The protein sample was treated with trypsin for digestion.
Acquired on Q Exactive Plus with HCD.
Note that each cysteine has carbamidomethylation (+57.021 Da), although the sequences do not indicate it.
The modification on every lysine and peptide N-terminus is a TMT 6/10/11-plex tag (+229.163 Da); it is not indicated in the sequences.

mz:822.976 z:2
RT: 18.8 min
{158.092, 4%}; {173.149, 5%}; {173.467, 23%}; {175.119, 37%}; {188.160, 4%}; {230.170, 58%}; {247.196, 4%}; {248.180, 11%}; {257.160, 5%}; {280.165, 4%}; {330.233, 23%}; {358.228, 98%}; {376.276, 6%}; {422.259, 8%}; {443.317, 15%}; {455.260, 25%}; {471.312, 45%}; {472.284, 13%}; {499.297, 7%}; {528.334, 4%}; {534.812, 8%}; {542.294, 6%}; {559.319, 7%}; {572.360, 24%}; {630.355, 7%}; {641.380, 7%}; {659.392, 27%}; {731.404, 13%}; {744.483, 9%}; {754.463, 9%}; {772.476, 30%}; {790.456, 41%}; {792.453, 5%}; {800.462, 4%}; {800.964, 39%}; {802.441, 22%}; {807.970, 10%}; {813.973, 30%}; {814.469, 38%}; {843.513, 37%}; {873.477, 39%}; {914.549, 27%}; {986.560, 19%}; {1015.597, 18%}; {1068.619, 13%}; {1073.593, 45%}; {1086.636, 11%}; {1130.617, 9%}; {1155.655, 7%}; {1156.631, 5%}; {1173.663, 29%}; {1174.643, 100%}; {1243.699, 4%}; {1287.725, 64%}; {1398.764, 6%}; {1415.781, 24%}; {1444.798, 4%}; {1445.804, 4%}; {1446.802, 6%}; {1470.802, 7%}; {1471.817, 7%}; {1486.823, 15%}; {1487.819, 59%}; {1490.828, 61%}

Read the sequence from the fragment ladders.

Precursor m/z 822.976, charge 2+, neutral mass 1643.937 Da.

The y-ion series, read from the C-terminus, with a start of 19.018 (water plus a proton):
y1 175.119: +156.101 = R
y? 472.284: +297.165 = a gap, not read here
y? 559.319: +87.035 = S
y? 630.355: +71.036 = A
y? 731.404: +101.049 = T
y? 802.441: +71.037 = A
y? 873.477: +71.036 = A
y? 986.560: +113.083 = L/I
y? 1073.593: +87.033 = S
y? 1174.643: +101.050 = T
y? 1287.725: +113.082 = L/I
Subtracting the last y ion from MH+: 357.22 = Q with the terminal +229.16

b series, read from the N-terminus, beginning at a proton (1.007):
b1 358.228: +357.221 = Q with the terminal +229.16
b2 471.312: +113.084 = L/I
b3 572.360: +101.048 = T
b4 659.392: +87.032 = S
b5 772.476: +113.084 = L/I
b6 843.513: +71.037 = A
b7 914.549: +71.036 = A
b8 1015.597: +101.048 = T
b9 1086.636: +71.039 = A
b10 1173.663: +87.027 = S

That gives QLTSLAATAS(297.165 Da)R; these steps do not settle the rest. Mass does not tell L from I, so L stands for either.

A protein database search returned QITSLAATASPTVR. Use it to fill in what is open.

PTV weighs 297.169, for the gap of 297.165.
Calculated mass 1643.941 Da; observed 1643.937 Da.

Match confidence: 99%
Peak annotations:
- y_1-NH3, 158.092
- y_1, 175.119
- tag ion, 230.170
- y_2-NH3, 257.160
- a_1, 330.233
- b_1, 358.228
- a_2, 443.317
- y_4-NH3, 455.260
- b_2, 471.312
- y_4, 472.284
- y_5-NH3, 542.294
- y_5, 559.319
- b_3, 572.360
- y_6, 630.355
- b_4-H2O, 641.380
- b_4, 659.392
- y_7, 731.404
- a_5, 744.483
- b_5-H2O, 754.463
- b_5, 772.476
- y_8, 802.441
- precursor-H2O²⁺, 813.973
- precursor-NH3²⁺, 814.469
- b_6, 843.513
- y_9, 873.477
- b_7, 914.549
- y_10, 986.560
- b_8, 1015.597
- b_9-H2O, 1068.619
- y_11, 1073.593
- b_9, 1086.636
- b_10-H2O, 1155.655
- b_10-NH3, 1156.631
- b_10, 1173.663
- y_12, 1174.643
- y_13, 1287.725